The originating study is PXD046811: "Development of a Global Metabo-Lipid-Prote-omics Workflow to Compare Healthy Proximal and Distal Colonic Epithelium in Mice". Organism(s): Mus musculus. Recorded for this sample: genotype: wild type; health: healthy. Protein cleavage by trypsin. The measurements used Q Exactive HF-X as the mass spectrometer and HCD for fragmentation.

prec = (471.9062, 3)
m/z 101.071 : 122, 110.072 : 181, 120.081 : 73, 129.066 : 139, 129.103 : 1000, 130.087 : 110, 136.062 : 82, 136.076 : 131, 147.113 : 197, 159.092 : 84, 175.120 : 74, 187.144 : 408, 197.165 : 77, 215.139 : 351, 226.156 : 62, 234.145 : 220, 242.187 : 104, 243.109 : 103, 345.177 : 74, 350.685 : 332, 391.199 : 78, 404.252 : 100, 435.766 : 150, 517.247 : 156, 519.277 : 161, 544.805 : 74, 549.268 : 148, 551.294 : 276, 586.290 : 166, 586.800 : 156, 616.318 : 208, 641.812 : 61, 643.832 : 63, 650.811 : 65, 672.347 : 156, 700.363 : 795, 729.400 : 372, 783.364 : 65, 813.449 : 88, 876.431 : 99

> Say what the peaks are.
147.113 -> y1 +K, 234.145 -> y2 +S, 549.268 -> y4 +WE, 586.290 -> y9^2, 391.199 -> y9^3, 650.811 -> y10^2 +E, 129.103 -> y1-H2O, 130.087 -> y1-NH3, 345.177 -> y3-H2O, 641.812 -> y10-H2O^2, 215.139 -> a2, 110.072 -> imm(H), 159.092 -> imm(W)

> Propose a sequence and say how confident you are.
LEHDKEIWESK
Probability correct: 99%
Lower-ranked matches: none in contention
Probably mixed in: AGNAPKDEIDSAVK/3 at m/z 472.24, with 129.066 -> b2, 243.109 -> b3, 404.252 -> y4, 519.277 -> y5, 783.364 -> b8, 876.431 -> y8